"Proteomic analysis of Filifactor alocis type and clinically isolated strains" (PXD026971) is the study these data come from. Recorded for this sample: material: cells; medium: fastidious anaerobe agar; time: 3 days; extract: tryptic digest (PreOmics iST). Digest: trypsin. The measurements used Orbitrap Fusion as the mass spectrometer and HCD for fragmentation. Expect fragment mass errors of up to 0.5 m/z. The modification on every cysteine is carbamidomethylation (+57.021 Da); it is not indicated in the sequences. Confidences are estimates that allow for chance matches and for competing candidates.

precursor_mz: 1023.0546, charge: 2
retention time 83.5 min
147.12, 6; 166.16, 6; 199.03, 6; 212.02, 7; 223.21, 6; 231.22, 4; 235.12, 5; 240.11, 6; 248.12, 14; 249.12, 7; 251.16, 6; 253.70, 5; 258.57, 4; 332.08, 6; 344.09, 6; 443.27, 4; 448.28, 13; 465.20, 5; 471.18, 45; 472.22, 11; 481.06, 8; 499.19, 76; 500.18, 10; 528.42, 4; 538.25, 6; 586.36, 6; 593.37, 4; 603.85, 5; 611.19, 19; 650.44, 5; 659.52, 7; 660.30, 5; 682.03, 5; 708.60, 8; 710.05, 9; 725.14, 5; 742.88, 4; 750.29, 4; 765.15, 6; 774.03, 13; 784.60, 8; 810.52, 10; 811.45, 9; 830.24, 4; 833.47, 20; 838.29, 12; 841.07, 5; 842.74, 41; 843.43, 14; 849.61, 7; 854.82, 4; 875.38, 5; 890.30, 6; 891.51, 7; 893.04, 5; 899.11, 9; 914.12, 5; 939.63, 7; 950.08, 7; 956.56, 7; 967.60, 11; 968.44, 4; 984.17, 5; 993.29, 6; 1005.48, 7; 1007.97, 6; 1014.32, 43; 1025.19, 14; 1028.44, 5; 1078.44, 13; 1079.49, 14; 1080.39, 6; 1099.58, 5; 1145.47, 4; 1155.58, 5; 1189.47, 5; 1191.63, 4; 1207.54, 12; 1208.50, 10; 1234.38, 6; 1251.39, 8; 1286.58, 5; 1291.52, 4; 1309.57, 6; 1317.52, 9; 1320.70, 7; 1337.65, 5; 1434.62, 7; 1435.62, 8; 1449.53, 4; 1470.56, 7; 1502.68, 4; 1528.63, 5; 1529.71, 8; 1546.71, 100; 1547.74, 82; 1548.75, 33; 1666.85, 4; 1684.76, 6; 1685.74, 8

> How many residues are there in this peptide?
18 residues long.

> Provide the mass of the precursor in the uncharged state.
2044.095 Da, the result of (m/z minus 1.00728) times 2.

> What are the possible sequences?
FTIHPEIEGPLTVYSLTK
Estimated probability: 0.99

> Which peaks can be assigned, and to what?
{"147.12": "y1", "248.12": "y2", "448.28": "y4", "611.19": "y5", "710.05": "y6", "1078.44": "y10", "1207.54": "y11", "1320.70": "y12", "1449.53": "y13", "1546.71": "y14", "774.03": "y14 2+", "899.11": "y16 2+", "499.19": "b4", "838.29": "b7", "967.60": "b8", "1434.62": "b13", "1684.76": "b15", "1189.47": "y11-H2O", "1528.63": "y14-H2O", "1529.71": "y14-NH3", "833.47": "y15-H2O 2+", "481.06": "b4-H2O", "1317.52": "b12-H2O", "471.18": "a4", "810.52": "a7", "842.74": "y15 2+ or b15 2+", "1014.32": "precursor-H2O 2+", "500.18": "b4 iso1", "968.44": "b8 iso1", "1208.50": "y11 iso1", "1435.62": "b13 iso1", "1547.74": "y14 iso1", "1685.74": "b15 iso1"}

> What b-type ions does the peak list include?
b4, b7, b8, b13 and b15.

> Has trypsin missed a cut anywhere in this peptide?
None present.

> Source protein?
Arginine deiminase (arcA, D6GTZ4), residues 286 to 303.